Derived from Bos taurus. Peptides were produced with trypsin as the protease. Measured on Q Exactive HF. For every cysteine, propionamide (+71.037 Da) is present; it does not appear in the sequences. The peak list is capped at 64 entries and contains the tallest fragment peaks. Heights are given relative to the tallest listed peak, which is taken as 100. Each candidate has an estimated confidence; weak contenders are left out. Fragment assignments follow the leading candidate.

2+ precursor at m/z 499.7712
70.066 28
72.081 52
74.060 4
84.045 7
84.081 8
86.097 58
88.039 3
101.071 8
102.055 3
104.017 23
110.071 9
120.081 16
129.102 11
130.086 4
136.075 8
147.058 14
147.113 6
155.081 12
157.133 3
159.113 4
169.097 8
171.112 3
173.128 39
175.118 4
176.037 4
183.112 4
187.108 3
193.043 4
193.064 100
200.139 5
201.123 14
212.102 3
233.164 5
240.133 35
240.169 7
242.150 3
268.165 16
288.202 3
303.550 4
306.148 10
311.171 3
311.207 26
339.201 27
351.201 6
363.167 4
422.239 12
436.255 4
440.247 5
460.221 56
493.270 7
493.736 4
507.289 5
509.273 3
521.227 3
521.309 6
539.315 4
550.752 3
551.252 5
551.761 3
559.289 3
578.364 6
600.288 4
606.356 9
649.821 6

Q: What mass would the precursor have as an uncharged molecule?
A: 997.528 Da, the result of (m/z minus 1.00728) times 2.

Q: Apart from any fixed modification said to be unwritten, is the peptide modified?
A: None to report.

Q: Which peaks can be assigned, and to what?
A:
| m/z | ion |
|---|---|
| 193.064 | y1 |
| 86.097 | imm(L/I) |
| 460.221 | y4 |
| 72.081 | imm(V) |
| 173.128 | a2 |
| 240.133 | internal PAA |
| 70.066 | imm(P) |
| 339.201 | internal VPAA |
| 268.165 | internal VPA |
| 201.123 | b2 |
| 422.239 | b5-H2O |
| 155.081 | internal PG |
| 306.148 | y2 |
| 169.097 | internal PA |
| 521.309 | b6-H2O |
| 351.201 | b4-H2O |
| 440.247 | b5 |
| 539.315 | b6 |
| 74.060 | a1 |
| 436.255 | internal PAAVP |
| 183.112 | b2-H2O |
| 363.167 | y3 |
| 559.289 | y5 |
| 242.150 | internal AAV |
| 171.112 | internal AV |

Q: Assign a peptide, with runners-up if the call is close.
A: TVPAAVPGIC (99%)